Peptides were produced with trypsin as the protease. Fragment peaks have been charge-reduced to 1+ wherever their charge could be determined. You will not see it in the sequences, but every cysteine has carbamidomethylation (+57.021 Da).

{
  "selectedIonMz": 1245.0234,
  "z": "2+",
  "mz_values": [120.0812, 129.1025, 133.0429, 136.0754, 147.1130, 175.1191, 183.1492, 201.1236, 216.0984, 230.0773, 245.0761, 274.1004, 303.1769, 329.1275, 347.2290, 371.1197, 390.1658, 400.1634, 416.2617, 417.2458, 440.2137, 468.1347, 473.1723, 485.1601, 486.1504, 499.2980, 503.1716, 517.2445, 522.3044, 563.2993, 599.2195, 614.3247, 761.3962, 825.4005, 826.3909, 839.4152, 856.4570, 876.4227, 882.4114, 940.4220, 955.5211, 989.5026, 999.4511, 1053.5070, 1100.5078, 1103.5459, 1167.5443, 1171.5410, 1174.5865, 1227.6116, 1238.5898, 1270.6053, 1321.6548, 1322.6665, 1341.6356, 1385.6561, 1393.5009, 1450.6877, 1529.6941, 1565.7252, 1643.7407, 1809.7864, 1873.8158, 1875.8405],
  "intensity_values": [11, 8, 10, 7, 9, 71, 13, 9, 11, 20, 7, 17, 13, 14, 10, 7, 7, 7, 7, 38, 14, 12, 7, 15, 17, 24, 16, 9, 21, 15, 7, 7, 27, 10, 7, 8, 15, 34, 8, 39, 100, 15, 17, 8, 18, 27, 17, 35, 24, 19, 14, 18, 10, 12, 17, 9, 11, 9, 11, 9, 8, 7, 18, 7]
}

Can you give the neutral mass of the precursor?
2488.032 Da, calculated as (m/z − 1.00728) × 2.

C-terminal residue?
Arginine, i.e. R.

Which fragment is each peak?
175.1191 = y1 +R | 303.1769 = y2 +Q | 416.2617 = y3 +L | 563.2993 = y4 +M[Oxidation] | 825.4005 = y6 +FD | 940.4220 = y7 +D | 1053.5070 = y8 +I | 1167.5443 = y9 +N | 1238.5898 = y10 +A | 1385.6561 = y11 +F | 1873.8158 = y15 | 230.0773 = b2 +DN | 503.1716 = b5 +TGD | 499.2980 = y4-CH4SO | 614.3247 = y5-CH4SO | 761.3962 = y6-CH4SO | 876.4227 = y7-CH4SO | 989.5026 = y8-CH4SO | 1103.5459 = y9-CH4SO | 1174.5865 = y10-CH4SO | 1321.6548 = y11-CH4SO | 1565.7252 = y13-CH4SO | 1809.7864 = y15-CH4SO | 371.1197 = b4-NH3 | 485.1601 = b5-H2O | 486.1504 = b5-NH3 | 120.0812 = imm F | 1322.6665 = y11-CH4SO+i

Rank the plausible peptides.
DNTGDIDEDEFANIDFDM[Oxidation]LQR [confident]

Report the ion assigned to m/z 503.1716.
Assignment for m/z 503.1716: b5, i.e. the first 5 residues (DNTGD), charge 1+.

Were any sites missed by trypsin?
Missed sites: 0.